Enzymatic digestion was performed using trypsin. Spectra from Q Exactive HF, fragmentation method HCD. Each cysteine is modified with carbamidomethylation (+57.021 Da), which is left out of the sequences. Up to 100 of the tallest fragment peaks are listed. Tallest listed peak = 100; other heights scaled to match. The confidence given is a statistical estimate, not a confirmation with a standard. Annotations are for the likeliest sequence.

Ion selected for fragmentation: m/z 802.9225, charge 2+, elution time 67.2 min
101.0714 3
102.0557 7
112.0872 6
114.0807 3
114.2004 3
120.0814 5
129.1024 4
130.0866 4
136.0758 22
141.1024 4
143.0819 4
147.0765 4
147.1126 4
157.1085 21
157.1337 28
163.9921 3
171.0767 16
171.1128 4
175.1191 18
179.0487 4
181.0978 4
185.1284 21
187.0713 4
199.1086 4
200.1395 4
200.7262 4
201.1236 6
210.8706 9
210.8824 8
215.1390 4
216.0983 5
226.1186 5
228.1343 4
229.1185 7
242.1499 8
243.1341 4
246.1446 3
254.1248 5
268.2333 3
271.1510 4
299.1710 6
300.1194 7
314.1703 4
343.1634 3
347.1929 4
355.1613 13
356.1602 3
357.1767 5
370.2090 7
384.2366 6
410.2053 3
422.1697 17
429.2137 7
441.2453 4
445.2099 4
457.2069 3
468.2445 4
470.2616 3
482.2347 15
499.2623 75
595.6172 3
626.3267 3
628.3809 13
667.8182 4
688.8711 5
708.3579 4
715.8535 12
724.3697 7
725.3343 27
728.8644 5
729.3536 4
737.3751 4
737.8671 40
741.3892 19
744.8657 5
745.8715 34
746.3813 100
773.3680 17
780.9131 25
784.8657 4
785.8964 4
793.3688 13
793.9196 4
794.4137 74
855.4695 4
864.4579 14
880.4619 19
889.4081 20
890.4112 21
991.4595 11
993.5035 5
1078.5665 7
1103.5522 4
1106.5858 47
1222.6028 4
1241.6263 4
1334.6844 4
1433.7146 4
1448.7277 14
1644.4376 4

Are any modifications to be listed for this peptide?
No.

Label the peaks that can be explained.
| m/z | ion |
|---|---|
| 102.0557 | Imm-E |
| 112.0872 | Imm-R-NH3 |
| 136.0758 | Imm-Y |
| 228.1343 | y(2)-H2O |
| 229.1185 | y(2)-NH3 |
| 246.1446 | y(2) |
| 254.1248 | b(2)-NH3 |
| 271.1510 | b(2) |
| 343.1634 | NLD internal |
| 347.1929 | y(3) |
| 384.2366 | b(3) |
| 482.2347 | b(4)-NH3 |
| 499.2623 | b(4) |
| 708.3579 | y(6) |
| 724.3697 | b(6)-NH3 |
| 728.8644 | b(12)-NH3^2+ |
| 737.3751 | b(12)^2+ |
| 741.3892 | b(6) |
| 793.9196 | p-H2O^2+ |
| 794.4137 | p-NH3^2+ |
| 864.4579 | y(7) |
| 880.4619 | b(7)-NH3 |
| 993.5035 | y(8) |
| 1078.5665 | b(9)-NH3 |
| 1106.5858 | y(9) |
| 1241.6263 | b(10)-NH3 |
| 1334.6844 | y(11) |
| 1448.7277 | y(12) |

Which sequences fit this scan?
1. RNLDIERPTYTNL	99%

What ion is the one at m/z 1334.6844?
The ion observed at m/z 1334.6844 is y(11). It represents the last 11 residues (LDIERPTYTNL), charge 1+.